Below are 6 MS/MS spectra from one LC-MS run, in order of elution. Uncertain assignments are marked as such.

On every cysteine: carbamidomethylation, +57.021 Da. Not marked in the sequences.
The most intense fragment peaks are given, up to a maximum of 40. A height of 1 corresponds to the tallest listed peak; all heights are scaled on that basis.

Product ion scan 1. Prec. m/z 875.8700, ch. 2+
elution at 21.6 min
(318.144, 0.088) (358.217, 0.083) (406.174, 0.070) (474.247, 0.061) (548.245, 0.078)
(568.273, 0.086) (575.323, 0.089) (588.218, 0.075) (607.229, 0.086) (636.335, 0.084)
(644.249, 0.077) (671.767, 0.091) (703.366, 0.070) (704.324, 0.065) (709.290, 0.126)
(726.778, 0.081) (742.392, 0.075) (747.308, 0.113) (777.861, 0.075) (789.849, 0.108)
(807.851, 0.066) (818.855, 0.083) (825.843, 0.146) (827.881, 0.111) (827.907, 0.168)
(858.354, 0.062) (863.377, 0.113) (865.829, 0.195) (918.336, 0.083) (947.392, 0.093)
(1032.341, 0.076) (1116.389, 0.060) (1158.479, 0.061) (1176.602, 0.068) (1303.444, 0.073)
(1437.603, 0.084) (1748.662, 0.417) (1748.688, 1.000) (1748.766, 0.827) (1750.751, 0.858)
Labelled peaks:
703.37 y7
747.31 y13(2+)
1158.48 y10-18
1303.44 b11-18
Top candidate: EQGPYETY[+79.9663]EGSPVSK 35%; or EQGPY[+79.9663]ETYEGSPVSK 15%; or EQGPYET[+79.9663]YEGSPVSK 5%; or something else 45%
The peaks do not settle the modification site.

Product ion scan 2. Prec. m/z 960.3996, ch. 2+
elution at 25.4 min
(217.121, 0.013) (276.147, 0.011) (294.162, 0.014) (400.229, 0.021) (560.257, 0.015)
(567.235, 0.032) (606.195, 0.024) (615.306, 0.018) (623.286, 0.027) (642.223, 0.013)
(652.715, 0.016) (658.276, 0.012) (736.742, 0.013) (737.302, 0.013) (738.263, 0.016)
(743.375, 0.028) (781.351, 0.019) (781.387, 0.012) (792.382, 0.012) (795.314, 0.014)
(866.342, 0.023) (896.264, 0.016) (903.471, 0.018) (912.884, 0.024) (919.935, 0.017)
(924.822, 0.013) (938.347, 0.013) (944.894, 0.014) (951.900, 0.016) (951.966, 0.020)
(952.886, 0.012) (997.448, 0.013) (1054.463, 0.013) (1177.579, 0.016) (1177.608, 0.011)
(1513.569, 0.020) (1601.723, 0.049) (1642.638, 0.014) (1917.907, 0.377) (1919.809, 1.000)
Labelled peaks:
217.12 y2-17
276.15 b3-18
623.29 y5
737.30 b6
866.34 b7
951.90 p-17(2+)
997.45 y9
1054.46 y10
1513.57 y13
1919.81 p
Top candidate: GHVLSY[+79.9663]EGGMSVTQCSK 85%; or something else 15%
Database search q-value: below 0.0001
Taxon: Homo sapiens

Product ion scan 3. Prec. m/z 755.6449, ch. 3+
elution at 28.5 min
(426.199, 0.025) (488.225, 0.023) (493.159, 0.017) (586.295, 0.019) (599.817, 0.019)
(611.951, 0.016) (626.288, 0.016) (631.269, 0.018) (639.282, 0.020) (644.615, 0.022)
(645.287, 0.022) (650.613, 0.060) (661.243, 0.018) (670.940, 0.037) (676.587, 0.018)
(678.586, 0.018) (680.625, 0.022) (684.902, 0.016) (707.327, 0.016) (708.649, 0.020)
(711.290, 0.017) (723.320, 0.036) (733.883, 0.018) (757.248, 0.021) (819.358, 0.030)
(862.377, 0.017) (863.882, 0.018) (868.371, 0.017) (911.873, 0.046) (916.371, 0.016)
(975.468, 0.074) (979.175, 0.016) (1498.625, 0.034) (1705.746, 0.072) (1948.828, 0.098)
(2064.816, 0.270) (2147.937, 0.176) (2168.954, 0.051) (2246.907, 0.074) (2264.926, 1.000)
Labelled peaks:
426.20 b5-18
586.30 y11(2+)
819.36 y16-17(2+)
862.38 y17-98(2+)
975.47 y9
2064.82 y20
2264.93 p
Top candidate: SLGGES[+79.9663]SGGTT[+79.9663]PVGSFHTEAAR 20%; or SLGGESS[+79.9663]GGTT[+79.9663]PVGSFHTEAAR 15%; or SLGGESSGGT[+79.9663]T[+79.9663]PVGSFHTEAAR 5%; or SLGGES[+79.9663]SGGT[+79.9663]TPVGSFHTEAAR 5%; or something else 55%
The peaks do not settle the modification site.

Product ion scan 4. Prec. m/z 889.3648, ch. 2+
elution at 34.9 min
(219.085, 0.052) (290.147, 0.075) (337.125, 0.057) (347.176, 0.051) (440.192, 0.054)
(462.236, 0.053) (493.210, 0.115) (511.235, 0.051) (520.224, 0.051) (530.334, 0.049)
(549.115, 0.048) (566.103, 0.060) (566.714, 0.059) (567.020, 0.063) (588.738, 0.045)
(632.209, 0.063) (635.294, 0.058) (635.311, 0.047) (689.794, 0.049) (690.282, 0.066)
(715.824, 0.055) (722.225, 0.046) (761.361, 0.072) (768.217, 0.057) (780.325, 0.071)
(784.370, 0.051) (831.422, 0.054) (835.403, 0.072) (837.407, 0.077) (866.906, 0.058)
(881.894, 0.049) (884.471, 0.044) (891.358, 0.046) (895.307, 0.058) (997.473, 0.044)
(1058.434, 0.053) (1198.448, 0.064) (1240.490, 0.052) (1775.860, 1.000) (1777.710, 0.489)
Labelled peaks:
520.22 b5-18
635.29 y5
689.79 y11-18(2+)
690.28 y11-17(2+)
780.33 y12(2+)
895.31 b7
1240.49 y9
1777.71 p
Top candidate: SMYGVY[+79.9663]NTFTTEER 90%
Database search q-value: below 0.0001
Taxon: Homo sapiens

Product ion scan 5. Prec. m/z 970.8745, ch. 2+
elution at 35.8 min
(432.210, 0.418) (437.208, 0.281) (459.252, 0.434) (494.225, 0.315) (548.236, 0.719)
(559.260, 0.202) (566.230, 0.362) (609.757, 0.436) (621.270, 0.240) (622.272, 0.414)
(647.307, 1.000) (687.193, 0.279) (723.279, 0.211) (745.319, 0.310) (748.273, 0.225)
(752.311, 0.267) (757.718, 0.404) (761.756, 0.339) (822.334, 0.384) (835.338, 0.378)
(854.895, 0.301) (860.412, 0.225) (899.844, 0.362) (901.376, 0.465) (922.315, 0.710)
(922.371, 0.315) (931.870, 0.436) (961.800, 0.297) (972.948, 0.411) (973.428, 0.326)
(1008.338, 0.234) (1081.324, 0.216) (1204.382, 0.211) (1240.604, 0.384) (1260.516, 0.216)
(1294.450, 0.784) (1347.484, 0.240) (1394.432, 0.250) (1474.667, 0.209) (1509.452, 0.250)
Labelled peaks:
494.23 y4
548.24 b5
647.31 b6
860.41 b8
899.84 y13(2+)
1081.32 y7
1294.45 y9
Top candidate: AAEEFVNVY[+79.9663]Y[+79.9663]TTMDK 75%; or AAEEFVNVY[+79.9663]YT[+79.9663]TMDK 10%; or something else 15%
The peaks do not settle the modification site.
Taxon: Homo sapiens

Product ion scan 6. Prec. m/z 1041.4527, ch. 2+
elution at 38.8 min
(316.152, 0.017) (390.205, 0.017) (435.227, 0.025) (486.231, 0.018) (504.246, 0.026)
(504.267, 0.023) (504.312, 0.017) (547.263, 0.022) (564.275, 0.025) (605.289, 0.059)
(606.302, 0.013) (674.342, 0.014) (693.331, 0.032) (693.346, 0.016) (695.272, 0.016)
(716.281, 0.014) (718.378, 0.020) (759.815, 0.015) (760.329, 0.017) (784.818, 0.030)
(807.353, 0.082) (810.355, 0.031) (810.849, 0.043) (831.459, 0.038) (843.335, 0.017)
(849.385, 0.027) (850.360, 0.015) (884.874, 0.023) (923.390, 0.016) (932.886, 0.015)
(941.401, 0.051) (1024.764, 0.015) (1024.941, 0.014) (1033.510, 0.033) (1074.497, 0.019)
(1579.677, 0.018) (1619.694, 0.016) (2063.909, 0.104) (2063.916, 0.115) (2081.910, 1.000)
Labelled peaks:
316.15 b3
390.21 y3
486.23 y5-18
504.25 y5
564.28 b5
605.29 y6
718.38 y7
759.82 y13(2+)
807.35 b7
810.36 y14(2+)
831.46 y8
932.89 y16-17(2+)
941.40 y16(2+)
1074.50 y9
1619.69 y14
2081.91 p
Top candidate: TVDFTQDSNY[+79.9663]LLTGGQDK 95%
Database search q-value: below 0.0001
Taxon: Homo sapiens

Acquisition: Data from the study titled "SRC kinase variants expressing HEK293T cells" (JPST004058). Source organism: Homo sapiens. Experimental condition: strain: HEK293T; material: cell lysate; extract: TiO2 phosphopeptide enrichment. Protein cleavage by trypsin.